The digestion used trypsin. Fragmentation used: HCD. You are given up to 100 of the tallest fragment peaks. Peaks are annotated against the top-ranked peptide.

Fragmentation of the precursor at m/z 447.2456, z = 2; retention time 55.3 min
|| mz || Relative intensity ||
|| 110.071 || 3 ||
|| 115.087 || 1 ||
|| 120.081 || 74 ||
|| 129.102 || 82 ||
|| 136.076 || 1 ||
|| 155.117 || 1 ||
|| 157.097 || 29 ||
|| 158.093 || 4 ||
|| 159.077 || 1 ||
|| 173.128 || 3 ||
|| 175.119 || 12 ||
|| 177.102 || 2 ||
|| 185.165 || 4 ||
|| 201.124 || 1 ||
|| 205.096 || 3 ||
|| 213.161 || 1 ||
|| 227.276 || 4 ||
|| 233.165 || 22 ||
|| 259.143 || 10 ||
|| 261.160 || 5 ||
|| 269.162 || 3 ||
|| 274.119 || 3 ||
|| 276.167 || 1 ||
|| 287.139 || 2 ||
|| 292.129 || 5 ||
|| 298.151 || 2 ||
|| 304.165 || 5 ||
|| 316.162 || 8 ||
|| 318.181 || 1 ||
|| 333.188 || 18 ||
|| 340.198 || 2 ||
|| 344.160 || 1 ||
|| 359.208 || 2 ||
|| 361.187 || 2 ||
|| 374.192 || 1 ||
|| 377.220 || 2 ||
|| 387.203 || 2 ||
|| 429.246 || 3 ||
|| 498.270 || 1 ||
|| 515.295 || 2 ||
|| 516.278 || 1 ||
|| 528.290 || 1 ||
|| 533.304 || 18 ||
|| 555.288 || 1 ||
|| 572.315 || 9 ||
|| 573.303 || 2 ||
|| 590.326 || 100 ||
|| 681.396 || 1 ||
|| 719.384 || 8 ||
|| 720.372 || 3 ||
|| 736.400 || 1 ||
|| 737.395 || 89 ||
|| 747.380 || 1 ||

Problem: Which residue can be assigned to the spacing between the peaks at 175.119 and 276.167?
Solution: The gap equals 101.048 and corresponds to threonine (T), which has a residue mass of 101.048.

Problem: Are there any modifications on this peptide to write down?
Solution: Yes. Present: carbamylation on the N-terminus.

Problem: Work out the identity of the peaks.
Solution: [(175.119, "y1"), (276.167, "y2"), (333.188, "y3"), (533.304, "y5"), (590.326, "y6"), (737.395, "y7"), (157.097, "b1"), (304.165, "b2"), (361.187, "b3"), (158.093, "y1-17"), (259.143, "y2-17"), (316.162, "y3-17"), (429.246, "y4-17"), (515.295, "y5-18"), (516.278, "y5-17"), (572.315, "y6-18"), (573.303, "y6-17"), (720.372, "y7-17"), (129.102, "a1"), (159.077, "internal GT"), (173.128, "internal SI-28"), (177.102, "internal FG-28"), (201.124, "internal SI"), (205.096, "internal FG"), (274.119, "internal FGS-18"), (292.129, "internal FGS"), (120.081, "immonium F")]

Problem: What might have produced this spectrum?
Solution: [Carbamyl]-LFGSIGTR
Certainty: 85%
Other candidates: something unlisted (prob. 15%)

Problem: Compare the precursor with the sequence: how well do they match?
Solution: Error 0.0 ppm vs. calculated m/z 447.2456.

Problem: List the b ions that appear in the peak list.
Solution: b1, b2 and b3.